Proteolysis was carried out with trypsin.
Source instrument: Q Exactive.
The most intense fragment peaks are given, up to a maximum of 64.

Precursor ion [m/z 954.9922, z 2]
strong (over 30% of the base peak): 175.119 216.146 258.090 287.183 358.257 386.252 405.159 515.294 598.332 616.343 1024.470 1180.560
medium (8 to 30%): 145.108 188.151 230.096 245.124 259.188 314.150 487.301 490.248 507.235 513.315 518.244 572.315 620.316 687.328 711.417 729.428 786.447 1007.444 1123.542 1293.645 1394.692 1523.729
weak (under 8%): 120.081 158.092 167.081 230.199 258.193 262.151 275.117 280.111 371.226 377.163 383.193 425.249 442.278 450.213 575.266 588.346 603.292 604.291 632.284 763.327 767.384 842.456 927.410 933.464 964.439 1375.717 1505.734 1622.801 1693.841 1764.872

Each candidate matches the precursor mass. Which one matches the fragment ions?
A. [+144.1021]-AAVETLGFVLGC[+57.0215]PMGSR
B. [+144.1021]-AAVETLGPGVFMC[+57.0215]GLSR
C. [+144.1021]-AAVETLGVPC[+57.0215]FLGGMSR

[+144.1021]-AAVETLGVPC[+57.0215]FLGGMSR, choice C. Counting the matched b and y ions gives 17 for A, 16 for B and 22 for C.

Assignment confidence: almost certain, 99%
Assignments:
b2 287.183
b3 386.252
y9 1024.470
b4 515.294
a3 358.257
b1 216.146
b5-H2O 598.332
y11 1180.560
int. PC[+57.0215]F 405.159
int. PC[+57.0215] 258.090
b5 616.343
y1 175.119
b7 786.447
intact tag 145.108
a2 259.188
y13 1394.692
y12 1293.645
a1 188.151
y9-NH3 1007.444
y5 507.235
y14 1523.729
int. PC[+57.0215]-CO 230.096
int. PC[+57.0215]FL 518.244
b6-H2O 711.417
y2-NH3 245.124
y10 1123.542
b6 729.428
a4 487.301
y6 620.316
y1-NH3 158.092
int. PC[+57.0215]FLGG 632.284
y7 767.384
Imm-F 120.081
y4 450.213
int. PC[+57.0215]FLG 575.266
y14-H2O 1505.734
y8 927.410
y2 262.151
y15 1622.801
a5 588.346
y16 1693.841
int. TLGV 371.226
y6-NH3 603.292